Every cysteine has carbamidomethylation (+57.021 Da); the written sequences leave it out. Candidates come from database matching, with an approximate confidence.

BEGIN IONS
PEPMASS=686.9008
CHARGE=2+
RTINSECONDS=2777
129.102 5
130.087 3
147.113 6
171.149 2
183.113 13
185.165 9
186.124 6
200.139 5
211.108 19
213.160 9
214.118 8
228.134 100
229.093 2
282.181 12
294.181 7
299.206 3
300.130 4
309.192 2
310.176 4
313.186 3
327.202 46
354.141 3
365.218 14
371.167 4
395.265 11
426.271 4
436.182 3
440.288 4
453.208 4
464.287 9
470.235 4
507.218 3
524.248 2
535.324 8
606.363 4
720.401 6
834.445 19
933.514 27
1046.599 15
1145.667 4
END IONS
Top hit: LNVLVNNAAVAFK (0.99)
Formula: C63H105N17O17 | Calculated mass: 1371.7874 Da | Mass error: -0.3 ppm | Source protein: Carbonyl reductase [NADPH] 3 (CBR3, O75828) | Location: 84-96 | Taxon: Homo sapiens | Neutral mass: 1371.787 Da
Peaks accounted for:
y1-18 129.10
y1-17 130.09
y1 147.11
int. VL-28 185.17
int. NV-28 186.12
a2 200.14
b2-17 211.11
int. VL 213.16
int. NV 214.12
b2 228.13
int. NN 229.09
y2 294.18
a3 299.21
int. NNA 300.13
b3-18 309.19
b3-17 310.18
int. AAVA 313.19
b3 327.20
y3 365.22
int. NNAA 371.17
int. NVLV 426.27
b4 440.29
y4 464.29
y5 535.32
y6 606.36
y7 720.40
y8 834.45
y9 933.51
y10 1046.60
y11 1145.67

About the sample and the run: In terms of species, the sample is from Homo sapiens. Fragmentation technique: HCD.